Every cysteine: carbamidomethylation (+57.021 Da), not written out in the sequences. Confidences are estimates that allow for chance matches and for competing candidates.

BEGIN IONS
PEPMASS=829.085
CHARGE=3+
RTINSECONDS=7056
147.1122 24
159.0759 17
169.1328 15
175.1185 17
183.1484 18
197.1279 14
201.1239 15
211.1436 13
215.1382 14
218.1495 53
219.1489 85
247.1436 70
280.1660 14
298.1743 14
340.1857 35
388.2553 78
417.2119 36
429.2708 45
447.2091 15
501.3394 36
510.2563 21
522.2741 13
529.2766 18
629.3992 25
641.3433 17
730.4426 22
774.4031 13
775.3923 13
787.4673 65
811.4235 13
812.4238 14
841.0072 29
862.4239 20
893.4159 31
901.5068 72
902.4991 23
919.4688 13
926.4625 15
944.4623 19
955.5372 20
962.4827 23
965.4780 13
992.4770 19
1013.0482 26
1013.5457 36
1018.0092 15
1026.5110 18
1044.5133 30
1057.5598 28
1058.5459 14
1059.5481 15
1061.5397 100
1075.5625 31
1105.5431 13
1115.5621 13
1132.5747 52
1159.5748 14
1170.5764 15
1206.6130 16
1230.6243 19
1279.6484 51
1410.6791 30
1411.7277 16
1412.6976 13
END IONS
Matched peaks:
mz,ion
147.1122,y1 +K
218.1495,y2 +A
388.2553,y4 +GL
501.3394,y5 +I
629.3992,y6 +Q
730.4426,y7 +T
787.4673,y8 +G
901.5068,y9 +N
1061.5397,y10 +C
1132.5747,y11 +A
1279.6484,y12 +F
1410.6791,y13 +M
247.1436,b2 +VF
774.4031,b7
962.4827,b9 +ST
1075.5625,b10 +L
1206.6130,b11 +M
201.1239,y2-NH3
1044.5133,y10-NH3
522.2741,y10-H2O²⁺
1115.5621,y11-NH3
417.2119,b4-H2O
944.4623,b9-H2O
1057.5598,b10-H2O
219.1489,a2
159.0759,internal GT
183.1484,internal PI-CO
197.1279,internal TL-H2O
211.1436,internal PI
215.1382,internal TL
340.1857,internal PIE
Leading candidate: VFSTPIESTLMFACNGTQIGLAK (confidence 0.99)
Mods: only the fixed ones | Elemental formula: C110H177N27O34S2 | Bonds covered: 15 of 22 | Precursor neutral mass: 2484.233 Da | Order not shown by the fragments: V1-F2, S3-E7, S8-T9, G20-L21

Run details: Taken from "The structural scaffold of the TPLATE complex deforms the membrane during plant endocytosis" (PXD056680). The sample derives from Arabidopsis thaliana. Protease: trypsin.